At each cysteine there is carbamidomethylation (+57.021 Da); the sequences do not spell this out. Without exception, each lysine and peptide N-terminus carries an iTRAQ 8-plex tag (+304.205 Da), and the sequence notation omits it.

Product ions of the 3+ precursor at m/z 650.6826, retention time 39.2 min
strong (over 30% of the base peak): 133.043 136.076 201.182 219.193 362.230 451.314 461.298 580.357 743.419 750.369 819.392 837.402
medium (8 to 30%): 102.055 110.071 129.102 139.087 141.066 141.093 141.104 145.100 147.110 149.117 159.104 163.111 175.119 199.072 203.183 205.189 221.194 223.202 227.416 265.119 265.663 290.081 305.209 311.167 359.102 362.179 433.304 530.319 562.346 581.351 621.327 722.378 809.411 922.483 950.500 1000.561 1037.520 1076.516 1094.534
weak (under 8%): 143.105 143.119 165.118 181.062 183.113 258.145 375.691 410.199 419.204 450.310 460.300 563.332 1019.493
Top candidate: GVCESISGIYEK
How sure: very high, 99%
PTMs: only the fixed ones
Monoisotopic mass: 1949.0389 Da
Error: -6.6 ppm
Matched intensity: 62%
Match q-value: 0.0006
Observed mass: 1949.026 Da
Residues the ladder does not order: none
Labelled peaks: 102.06 -> Imm-E, 133.04 -> Imm-C(cam), 136.08 -> Imm-Y, 258.15 -> int(ISG), 305.21 -> cleaved tag, 362.23 -> b1, 433.30 -> a2, 451.31 -> y1, 461.30 -> b2, 562.35 -> y2-H2O, 563.33 -> y2-NH3, 580.36 -> y2, 621.33 -> b3, 722.38 -> a4, 743.42 -> y3, 750.37 -> b4, 809.41 -> a5, 819.39 -> b5-H2O, 837.40 -> b5, 950.50 -> b6, 1000.56 -> y6, 1019.49 -> b7-H2O, 1037.52 -> b7, 1076.52 -> b8-H2O, 1094.53 -> b8

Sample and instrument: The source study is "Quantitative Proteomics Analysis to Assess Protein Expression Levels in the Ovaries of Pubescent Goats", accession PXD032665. The sample under study is from Capra hircus. Sample details: strain: Anhui white goat; material: ovary; itraq mix: prepubertal and pubertal ovaries. Proteins were subjected to digestion with trypsin. Data were collected on Q Exactive HF.